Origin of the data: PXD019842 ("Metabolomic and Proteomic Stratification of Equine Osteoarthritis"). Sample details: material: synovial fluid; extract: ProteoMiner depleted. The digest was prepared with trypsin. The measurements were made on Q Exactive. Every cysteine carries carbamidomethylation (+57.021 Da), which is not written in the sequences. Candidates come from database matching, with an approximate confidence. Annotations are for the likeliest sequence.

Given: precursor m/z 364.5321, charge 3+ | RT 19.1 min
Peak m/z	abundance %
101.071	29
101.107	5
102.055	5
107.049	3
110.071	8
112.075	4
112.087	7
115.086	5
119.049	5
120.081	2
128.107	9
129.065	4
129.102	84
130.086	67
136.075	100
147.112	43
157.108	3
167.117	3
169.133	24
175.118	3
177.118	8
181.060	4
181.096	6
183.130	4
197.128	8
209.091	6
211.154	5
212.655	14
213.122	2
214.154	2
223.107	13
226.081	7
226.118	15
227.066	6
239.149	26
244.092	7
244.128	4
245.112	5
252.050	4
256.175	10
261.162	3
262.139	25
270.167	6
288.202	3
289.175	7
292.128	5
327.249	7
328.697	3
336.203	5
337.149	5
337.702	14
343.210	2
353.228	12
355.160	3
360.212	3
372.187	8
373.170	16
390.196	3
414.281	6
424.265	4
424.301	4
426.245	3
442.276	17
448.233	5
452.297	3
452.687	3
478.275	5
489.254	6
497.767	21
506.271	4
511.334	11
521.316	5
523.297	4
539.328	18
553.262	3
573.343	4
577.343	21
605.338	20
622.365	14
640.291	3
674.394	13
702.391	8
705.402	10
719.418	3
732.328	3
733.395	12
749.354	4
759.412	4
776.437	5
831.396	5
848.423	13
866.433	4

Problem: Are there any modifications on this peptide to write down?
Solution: Nope.

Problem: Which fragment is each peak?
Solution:
ion	m/z
y1 +K	147.112
y2 +D	262.139
y3 +Q	390.196
y4 +Y	553.262
y5 +S	640.291
y7++ +RV	448.233
y8++ +V	497.767
b2 +PV	197.128
b3 +R	353.228
b3++	177.118
b4 +V	452.297
b5 +S	539.328
b5++	270.167
b6 +Y	702.391
y1-H2O	129.102
y1-NH3	130.086
y2-H2O	244.128
y2-NH3	245.112
y3-H2O	372.187
y3-NH3	373.170
y8-NH3++	489.254
b3-NH3	336.203
b5-H2O	521.316
b5-H2O++	261.162
a2	169.133
a4	424.301
a5	511.334
a6	674.394
int(QD)	244.092
int(VR)	256.175
int(YQ)	292.128
int(RVS)	343.210
int(VRVS)	442.276
int(RVSY)	506.271
imm(Q)	101.071
imm(K)	101.107
imm(R-NH3)	112.087
imm(Y)	136.075

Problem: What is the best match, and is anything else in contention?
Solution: PVRVSYQDK, 99%

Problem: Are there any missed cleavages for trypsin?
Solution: 1: after R3.

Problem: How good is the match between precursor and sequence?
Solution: The deviation from the calculated m/z of 364.5330 is -2.4 ppm.

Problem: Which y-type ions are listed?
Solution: y1, y2, y3, y4, y5, y7 and y8.

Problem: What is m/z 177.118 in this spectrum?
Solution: m/z 177.118 is due to b3++, that is, the first 3 residues (PVR), charge 2+.